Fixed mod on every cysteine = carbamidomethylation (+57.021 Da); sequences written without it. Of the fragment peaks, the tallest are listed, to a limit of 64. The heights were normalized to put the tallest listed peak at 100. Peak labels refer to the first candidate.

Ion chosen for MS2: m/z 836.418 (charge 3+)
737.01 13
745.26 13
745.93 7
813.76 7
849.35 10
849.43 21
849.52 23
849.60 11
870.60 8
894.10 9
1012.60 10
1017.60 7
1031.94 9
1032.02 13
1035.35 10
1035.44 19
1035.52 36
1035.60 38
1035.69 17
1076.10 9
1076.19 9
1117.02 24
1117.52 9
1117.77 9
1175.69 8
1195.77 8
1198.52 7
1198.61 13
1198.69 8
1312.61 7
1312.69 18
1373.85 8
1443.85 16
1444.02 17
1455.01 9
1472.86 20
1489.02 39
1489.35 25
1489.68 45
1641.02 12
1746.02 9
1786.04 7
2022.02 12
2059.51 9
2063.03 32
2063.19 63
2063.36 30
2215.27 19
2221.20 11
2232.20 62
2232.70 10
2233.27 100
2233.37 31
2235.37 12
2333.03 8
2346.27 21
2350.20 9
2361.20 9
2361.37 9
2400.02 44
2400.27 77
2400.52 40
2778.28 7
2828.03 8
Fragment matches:
849.52	y8+
1035.60	y9+
1198.61	y10+
1312.69	y11+
2063.19	y18+
1032.02	y18++
1195.77	b12+
1472.86	b14+
737.01	b14++
1746.02	b16+
2361.20	b22+
1017.60	y9-H2O+
1455.01	b14-H2O+
1641.02	b15-H2O+
1786.04	b17-NH3+
Sequences that fit:
1. GVSNSPLTKPTINYWSGQDSLDK, probability 90%
Modifications: none | Monoisotopic mass: 2506.2340 Da | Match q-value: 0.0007 | Protein: FtsX-like permease family protein (TS59_0506, A0AAE2EHA9) | Position in protein: 859-881 | Order not shown by the fragments: G1-S5, P6-I12, G17-D22

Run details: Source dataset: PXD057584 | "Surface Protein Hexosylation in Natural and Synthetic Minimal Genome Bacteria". Organisms in this study: Mycoplasmoides genitalium G37 and Mycoplasma mycoides subsp. capri str. GM12. The sample: strain: JCVI-Syn3A; material: membrane-enriched cell fraction; genotype: synthetic minimal genome; medium: SP4 medium with 3 mg/mL maltose; time: stationary phase; extract: trypsin/Lys-C digest, C18 cleanup. The protein sample was treated with trypsin for digestion. The measurements were made on LTQ Orbitrap Velos Pro. Fragment masses are of low resolution, good to about 0.5 m/z.